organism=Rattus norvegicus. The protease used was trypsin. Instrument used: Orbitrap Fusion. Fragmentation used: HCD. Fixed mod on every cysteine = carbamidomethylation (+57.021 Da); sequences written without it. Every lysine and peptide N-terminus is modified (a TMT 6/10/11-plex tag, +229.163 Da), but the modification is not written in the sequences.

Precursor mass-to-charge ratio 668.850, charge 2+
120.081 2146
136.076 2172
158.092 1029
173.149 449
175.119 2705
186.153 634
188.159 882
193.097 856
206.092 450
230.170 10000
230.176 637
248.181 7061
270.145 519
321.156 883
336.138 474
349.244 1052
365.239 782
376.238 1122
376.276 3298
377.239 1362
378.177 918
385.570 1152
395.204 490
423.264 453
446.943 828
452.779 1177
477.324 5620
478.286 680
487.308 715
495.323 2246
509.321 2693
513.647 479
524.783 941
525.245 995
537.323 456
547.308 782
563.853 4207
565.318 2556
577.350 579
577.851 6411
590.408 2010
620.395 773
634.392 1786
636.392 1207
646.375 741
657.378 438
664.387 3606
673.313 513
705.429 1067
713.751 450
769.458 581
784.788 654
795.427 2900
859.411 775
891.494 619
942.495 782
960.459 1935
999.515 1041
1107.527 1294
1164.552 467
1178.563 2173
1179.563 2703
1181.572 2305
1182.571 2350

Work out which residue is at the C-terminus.
Arginine, i.e. R.

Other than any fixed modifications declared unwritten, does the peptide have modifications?
None to report.

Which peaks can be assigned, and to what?
175.119 [y1]; 395.204 [y3]; 673.313 [y5]; 859.411 [y7]; 960.459 [y8]; 377.239 [b1]; 478.286 [b2]; 565.318 [b3]; 664.387 [b4]; 795.427 [b5]; 942.495 [b6]; 999.515 [b7]; 158.092 [y1-NH3]; 321.156 [y2-NH3]; 378.177 [y3-NH3]; 525.245 [y4-NH3]; 547.308 [b3-H2O]; 646.375 [b4-H2O]; 349.244 [a1]; 537.323 [a3]; 636.392 [a4]; 336.138 [internal MFG]; 120.081 [immonium F]; 136.076 [immonium Y]; 230.170 [cleaved tag]

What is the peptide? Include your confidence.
{"FTSVMFGYR": "99%"}

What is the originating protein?
Phospholipase ABHD3 (Abhd3, D4A3D4), residues 440 to 448.